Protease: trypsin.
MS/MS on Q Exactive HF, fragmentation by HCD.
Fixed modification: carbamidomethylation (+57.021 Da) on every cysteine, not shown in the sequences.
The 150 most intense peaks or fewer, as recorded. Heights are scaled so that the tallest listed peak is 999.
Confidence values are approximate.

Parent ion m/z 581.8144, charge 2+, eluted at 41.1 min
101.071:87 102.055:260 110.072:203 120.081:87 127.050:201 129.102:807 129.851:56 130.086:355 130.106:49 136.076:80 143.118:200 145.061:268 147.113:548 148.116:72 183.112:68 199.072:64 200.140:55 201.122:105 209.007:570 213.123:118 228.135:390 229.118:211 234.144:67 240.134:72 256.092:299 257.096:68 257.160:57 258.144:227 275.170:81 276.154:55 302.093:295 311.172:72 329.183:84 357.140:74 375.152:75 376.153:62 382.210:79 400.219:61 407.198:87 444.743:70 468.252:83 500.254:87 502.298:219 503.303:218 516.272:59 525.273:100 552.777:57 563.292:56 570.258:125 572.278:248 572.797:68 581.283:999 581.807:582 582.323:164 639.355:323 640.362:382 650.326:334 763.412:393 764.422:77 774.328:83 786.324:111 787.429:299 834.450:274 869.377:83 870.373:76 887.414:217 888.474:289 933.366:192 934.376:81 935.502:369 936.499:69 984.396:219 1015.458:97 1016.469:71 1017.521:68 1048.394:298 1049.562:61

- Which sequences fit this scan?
  INTALSEMRK, probability 99%

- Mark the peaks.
  147.113 [y1], 563.292 [y4], 650.326 [y5], 763.412 [y6], 382.210 [y6 2+], 834.450 [y7], 935.502 [y8], 468.252 [y8 2+], 525.273 [y9 2+], 228.135 [b2], 329.183 [b3], 400.219 [b4], 129.102 [y1-H2O], 130.086 [y1-NH3], 516.272 [y9-H2O 2+], 311.172 [b3-H2O], 500.254 [b9-NH3 2+], 200.140 [a2], 102.055 [imm(E)], 130.106 [y1-H2O isotope], 148.116 [y1 isotope], 764.422 [y6 isotope], 936.499 [y8 isotope]
Further peaks fit a co-eluting peptide: IDM(ox)SEYMEK, 2+, precursor 581.24. Ions: 229.118 [b2], 276.154 [y2], 376.153 [b3], 407.198 [y3], 570.258 [y4], 933.366 [y7], 1048.394 [y8]